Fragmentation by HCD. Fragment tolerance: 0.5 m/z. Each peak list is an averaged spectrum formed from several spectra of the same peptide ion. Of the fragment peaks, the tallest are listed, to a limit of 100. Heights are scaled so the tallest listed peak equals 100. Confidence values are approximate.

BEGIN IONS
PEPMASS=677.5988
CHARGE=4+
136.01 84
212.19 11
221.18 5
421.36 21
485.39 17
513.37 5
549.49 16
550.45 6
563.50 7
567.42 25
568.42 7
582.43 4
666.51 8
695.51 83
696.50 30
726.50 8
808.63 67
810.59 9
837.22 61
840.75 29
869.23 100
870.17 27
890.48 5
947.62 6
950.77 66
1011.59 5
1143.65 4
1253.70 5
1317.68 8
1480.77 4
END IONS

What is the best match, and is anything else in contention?
C(cam)VKPPIIYGDVSRPNPM(ox)TVFWSK (prob. 98%)

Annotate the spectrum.
y4 (567.42), y5 +V (666.51), y8 +PM(ox)T (1011.59), y14++ (840.75), y15++ +G (869.23), y16++ +Y (950.77), b4 (485.39), b5 +P (582.43), b6 +I (695.51), b7 +I (808.63), b10 +YGD (1143.65), y4-H2O (549.49), imm. Y (136.01), y4 M+1 (568.42), b6 M+1 (696.50)

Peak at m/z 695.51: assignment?
The ion observed at m/z 695.51 is b6. It represents the first 6 residues (CVKPPI), charge 1+.